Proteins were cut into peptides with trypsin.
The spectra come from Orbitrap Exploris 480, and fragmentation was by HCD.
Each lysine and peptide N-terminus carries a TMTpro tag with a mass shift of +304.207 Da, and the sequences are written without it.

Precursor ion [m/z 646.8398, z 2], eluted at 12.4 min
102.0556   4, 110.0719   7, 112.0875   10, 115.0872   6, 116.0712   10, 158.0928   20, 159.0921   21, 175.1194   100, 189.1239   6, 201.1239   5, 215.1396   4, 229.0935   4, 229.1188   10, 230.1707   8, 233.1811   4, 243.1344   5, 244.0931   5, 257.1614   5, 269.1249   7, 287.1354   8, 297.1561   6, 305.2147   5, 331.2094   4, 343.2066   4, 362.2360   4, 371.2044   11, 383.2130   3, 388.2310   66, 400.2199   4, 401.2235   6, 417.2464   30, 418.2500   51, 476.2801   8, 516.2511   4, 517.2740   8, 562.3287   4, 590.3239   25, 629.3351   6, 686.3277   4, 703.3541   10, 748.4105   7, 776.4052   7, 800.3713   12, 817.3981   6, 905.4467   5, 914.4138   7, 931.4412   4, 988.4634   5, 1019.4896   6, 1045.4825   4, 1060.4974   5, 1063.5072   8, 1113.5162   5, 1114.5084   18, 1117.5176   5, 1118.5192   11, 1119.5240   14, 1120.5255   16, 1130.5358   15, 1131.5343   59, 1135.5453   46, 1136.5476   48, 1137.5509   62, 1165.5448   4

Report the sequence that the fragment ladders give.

Precursor neutral mass is 1291.665 Da (m/z 646.8398, charge state 2+).

y series | from C-terminus | start H2O + H+ (19.018):
y1 175.1194: +156.1016 = R
y ion 331.2094: +156.0900 = maybe R, or G + V; order not shown
y ion 388.2310: +57.0216 = G
y ion 517.2740: +129.0430 = E
y ion 703.3541: +186.0801 = W
y ion 817.3981: +114.0440 = N
y ion 931.4412: +114.0431 = N
Delta mass, final y ion to intact peptide (MH+): 361.23 = G with the terminal +304.21

From a start of one proton (1.007), the b ions read from the N-terminal end:
b1 362.2360: +361.2287 = G with the terminal +304.21
b2 476.2801: +114.0441 = N
b3 590.3239: +114.0438 = N
b4 776.4052: +186.0813 = W
b5 905.4467: +129.0415 = E
b ion 1019.4896: +114.0429 = maybe N, or G + G
Subtracting water and the last b ion from MH+: 255.17 = maybe R + V; order not shown

Across the two ladders, b 1019.4896 to the complement of y 331.2094: 57.02 = G
Across the two ladders, b 1019.4896 to the complement of y 175.1194: 99.07 = V

The matched peptide reads GNNWEGGVR and has a calculated mass of 1291.659 Da.

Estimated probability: 99%
Annotated peaks: 175.1194 y1, 388.2310 y4, 590.3239 b3, 159.0921 immonium W, 158.0928 y1-17, 800.3713 y7-17, 371.2044 y4-17, 112.0875 immonium R-17, 703.3541 y6, 517.2740 y5, 476.2801 b2, 776.4052 b4, 748.4105 a4, 914.4138 y8-17, 817.3981 y7, 1019.4896 b7, 257.1614 y2-17, 305.2147 whole tag, 905.4467 b5, 244.0931 int. EGG, 931.4412 y8, 562.3287 a3, 102.0556 immonium E, 331.2094 y3, 362.2360 b1, 686.3277 y6-17